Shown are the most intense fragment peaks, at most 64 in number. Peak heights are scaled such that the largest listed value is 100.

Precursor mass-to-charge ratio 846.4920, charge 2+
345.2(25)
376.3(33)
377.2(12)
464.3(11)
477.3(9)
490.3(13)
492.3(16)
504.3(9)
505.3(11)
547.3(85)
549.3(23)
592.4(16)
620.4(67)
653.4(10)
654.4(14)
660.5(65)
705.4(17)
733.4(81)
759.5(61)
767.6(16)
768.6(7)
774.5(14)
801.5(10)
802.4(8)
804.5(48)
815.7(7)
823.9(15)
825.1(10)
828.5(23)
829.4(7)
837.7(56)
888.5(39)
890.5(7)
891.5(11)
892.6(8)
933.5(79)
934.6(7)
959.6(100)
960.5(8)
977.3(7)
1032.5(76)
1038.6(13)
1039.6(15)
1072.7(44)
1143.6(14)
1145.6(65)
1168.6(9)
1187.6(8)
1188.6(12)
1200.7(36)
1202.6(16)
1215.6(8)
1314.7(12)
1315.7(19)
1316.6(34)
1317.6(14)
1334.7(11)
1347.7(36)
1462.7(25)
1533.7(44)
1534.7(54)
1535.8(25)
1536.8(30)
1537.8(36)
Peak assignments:
m/z 376.3: y1
m/z 490.3: y2
m/z 547.3: y3
m/z 660.5: y4
m/z 759.5: y5
m/z 888.5: y6
m/z 959.6: y7
m/z 1072.7: y8
m/z 1143.6: y9
m/z 1200.7: y10
m/z 1347.7: y11
m/z 345.2: b1
m/z 492.3: b2
m/z 549.3: b3
m/z 620.4: b4
m/z 733.4: b5
m/z 804.5: b6
m/z 933.5: b7
m/z 1032.5: b8
m/z 1145.6: b9
m/z 1202.6: b10
m/z 1316.6: b11
m/z 464.3: a2
m/z 592.4: a4
m/z 705.4: a5
m/z 837.7: p-H2O(2+)
m/z 934.6: b7 isotope
m/z 960.5: y7 isotope
m/z 1317.6: b11 isotope
Top hit: [TMT6plex]-DFGAIAEVIGNK[TMT6plex]
Estimated confidence: 0.99
Next best: n/a
Modified residues: a TMT 6/10/11-plex tag on the N-terminus and a TMT 6/10/11-plex tag on K12
Elemental formula: C71[13C]8H128N16[15N]2O22
Monoisotopic mass: 1690.9660 Da
Precursor mass error: +2.1 ppm
Intensity explained: 69%
Backbone bonds with an ion: 11 of 11
Protein match: REST corepressor 2 (RCOR2, Q8IZ40)
Precursor neutral mass: 1690.969 Da
Order taken from the database: none

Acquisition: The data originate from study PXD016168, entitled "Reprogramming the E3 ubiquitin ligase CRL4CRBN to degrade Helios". The sample was obtained from Homo sapiens. Recorded for this sample: run type: fraction series; strain: Jurkat; material: cells; health: T-cell acute lymphoblastic leukemia cell line; time: 4 hours; tmt channels: vehicle (DMSO) x3, ALV1 1 µM, ALV2 1 µM; fraction: 4. Proteins were digested with trypsin. Instrument: Orbitrap Fusion Lumos; fragmentation: CID. Fragment tolerance: 0.5 m/z.